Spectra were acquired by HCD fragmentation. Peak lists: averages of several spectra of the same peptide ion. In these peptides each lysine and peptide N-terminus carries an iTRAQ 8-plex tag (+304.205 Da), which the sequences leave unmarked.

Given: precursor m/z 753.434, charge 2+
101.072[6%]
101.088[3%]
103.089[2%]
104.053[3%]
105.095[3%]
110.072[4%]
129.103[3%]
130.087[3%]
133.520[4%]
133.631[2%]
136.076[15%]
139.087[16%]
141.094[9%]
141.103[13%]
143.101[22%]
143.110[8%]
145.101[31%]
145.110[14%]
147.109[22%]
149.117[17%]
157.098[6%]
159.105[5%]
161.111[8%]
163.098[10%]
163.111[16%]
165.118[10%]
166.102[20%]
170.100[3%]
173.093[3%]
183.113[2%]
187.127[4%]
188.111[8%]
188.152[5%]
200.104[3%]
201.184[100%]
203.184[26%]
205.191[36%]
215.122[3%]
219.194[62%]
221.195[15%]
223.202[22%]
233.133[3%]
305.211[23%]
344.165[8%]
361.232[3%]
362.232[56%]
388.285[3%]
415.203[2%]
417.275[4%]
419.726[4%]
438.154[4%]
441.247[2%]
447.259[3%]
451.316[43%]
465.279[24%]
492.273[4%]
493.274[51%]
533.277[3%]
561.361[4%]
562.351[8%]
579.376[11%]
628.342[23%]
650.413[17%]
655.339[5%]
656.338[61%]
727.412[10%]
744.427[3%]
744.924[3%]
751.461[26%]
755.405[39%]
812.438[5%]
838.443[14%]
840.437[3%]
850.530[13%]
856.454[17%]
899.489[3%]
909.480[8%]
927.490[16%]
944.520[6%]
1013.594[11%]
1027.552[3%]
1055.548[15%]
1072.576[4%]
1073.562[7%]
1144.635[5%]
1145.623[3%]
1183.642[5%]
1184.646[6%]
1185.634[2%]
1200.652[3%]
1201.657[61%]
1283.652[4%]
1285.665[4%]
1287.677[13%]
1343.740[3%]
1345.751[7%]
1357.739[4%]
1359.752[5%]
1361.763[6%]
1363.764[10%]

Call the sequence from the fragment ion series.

Precursor m/z = 753.434, charge = 2+, neutral mass = 1504.853 Da.

The y-ion series, read from the C-terminus, with a start of 19.018 (water plus a proton):
y1 451.316: +432.298 = K(+304.21)
y2 579.376: +128.060 = Q
y3 650.413: +71.037 = A
y4 751.461: +101.048 = T
y5 850.530: +99.069 = V
y6 1013.594: +163.064 = Y
y7 1144.635: +131.041 = M
Delta (MH+ - last y): 361.23 = G with the terminal +304.21

Start at 1.007 (a proton) and follow the b series from the N-terminus:
b1 362.232: +361.225 = G with the terminal +304.21
b2 493.274: +131.042 = M
b3 656.338: +163.064 = Y
b4 755.405: +99.067 = V
b5 856.454: +101.049 = T
b6 927.490: +71.036 = A
b7 1055.548: +128.058 = Q
Subtracting water and the last b ion from MH+: 432.30 = K(+304.21)

Answer: the peptide is GMYVTAQK, with calculated mass 1504.853 Da.

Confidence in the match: very strong
Explained peaks: 451.316 (y1+); 579.376 (y2+); 650.413 (y3+); 751.461 (y4+); 850.530 (y5+); 1013.594 (y6+); 1144.635 (y7+); 362.232 (b1+); 493.274 (b2+); 656.338 (b3+); 755.405 (b4+); 856.454 (b5+); 927.490 (b6+); 1055.548 (b7+); 561.361 (y2-H2O+); 562.351 (y2-NH3+); 838.443 (b5-H2O+); 909.480 (b6-H2O+); 465.279 (a2+); 628.342 (a3+); 727.412 (a4+); 899.489 (a6+); 1027.552 (a7+); 744.427 (parent-H2O++); 744.924 (parent-NH3++); 101.072 (Q immonium); 104.053 (M immonium); 136.076 (Y immonium); 305.211 (intact tag); 1145.623 (y7+ isotope)